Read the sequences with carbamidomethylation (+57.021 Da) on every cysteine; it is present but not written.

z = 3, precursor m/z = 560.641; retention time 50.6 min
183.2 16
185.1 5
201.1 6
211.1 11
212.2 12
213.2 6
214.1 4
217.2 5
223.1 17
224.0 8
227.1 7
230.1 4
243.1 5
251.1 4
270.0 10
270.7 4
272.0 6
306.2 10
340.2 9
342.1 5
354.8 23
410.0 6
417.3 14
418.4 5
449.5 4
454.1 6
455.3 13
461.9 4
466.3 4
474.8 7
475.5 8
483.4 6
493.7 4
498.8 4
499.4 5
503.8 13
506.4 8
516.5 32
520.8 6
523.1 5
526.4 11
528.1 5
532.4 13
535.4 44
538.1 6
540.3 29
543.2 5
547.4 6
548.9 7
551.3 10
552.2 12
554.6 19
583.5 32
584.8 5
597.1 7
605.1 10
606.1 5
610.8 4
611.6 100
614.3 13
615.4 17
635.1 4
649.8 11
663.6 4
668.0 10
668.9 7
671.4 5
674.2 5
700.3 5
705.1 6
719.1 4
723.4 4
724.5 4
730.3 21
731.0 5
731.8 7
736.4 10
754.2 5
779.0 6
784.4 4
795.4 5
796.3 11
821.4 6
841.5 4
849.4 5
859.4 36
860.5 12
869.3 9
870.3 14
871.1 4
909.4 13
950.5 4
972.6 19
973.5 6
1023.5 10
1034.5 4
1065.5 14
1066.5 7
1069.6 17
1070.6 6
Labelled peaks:
* 417.3 = y3 +IER
* 516.5 = y4 +V
* 615.4 = y5 +V
* 730.3 = y6 +D
* 859.4 = y7 +E
* 972.6 = y8 +L
* 1069.6 = y9 +P
* 535.4 = y9²⁺
* 483.4 = b5
* 540.3 = b6 +G
* 306.2 = b7²⁺ +A
* 354.8 = b8²⁺ +P
* 821.4 = b9 +L
* 950.5 = b10 +E
* 1065.5 = b11 +D
* 841.5 = y7-H2O
* 526.4 = y9-H2O²⁺
* 211.1 = b2-NH3
* 466.3 = b5-NH3
* 455.3 = a5
* 554.6 = parent-H2O³⁺
* 418.4 = y3+i
* 860.5 = y7+i
* 973.5 = y8+i
* 1066.5 = b11+i
* 1070.6 = y9+i
Call: RASPAGAPLEDVVIER
Assignment confidence: 99%
Lower-ranked matches: none found
Modified residues: none; Elemental formula: C72H122N22O24; Calculated mass: 1678.9002 Da; Backbone bonds with an ion: 9 of 15; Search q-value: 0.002; Organism: Mus musculus; Peptide ends: one end was not made by the enzyme; Residues whose order the peaks leave open: R1-A5, I14-R16

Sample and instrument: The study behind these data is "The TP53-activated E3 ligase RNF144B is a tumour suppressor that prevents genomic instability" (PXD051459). The specimen is from Mus musculus. Conditions of this sample: material: oncogene-expressing (E1A, HRas G12V) mouse embryonic fibroblasts; genotype: Rnf144b knockdown (shRNA); medium: DMEM with 10% FBS. Proteins were subjected to digestion with trypsin. Precursors were fragmented using HCD; instrument: Orbitrap Eclipse. Low-resolution MS/MS; allow 0.5 m/z on fragment masses.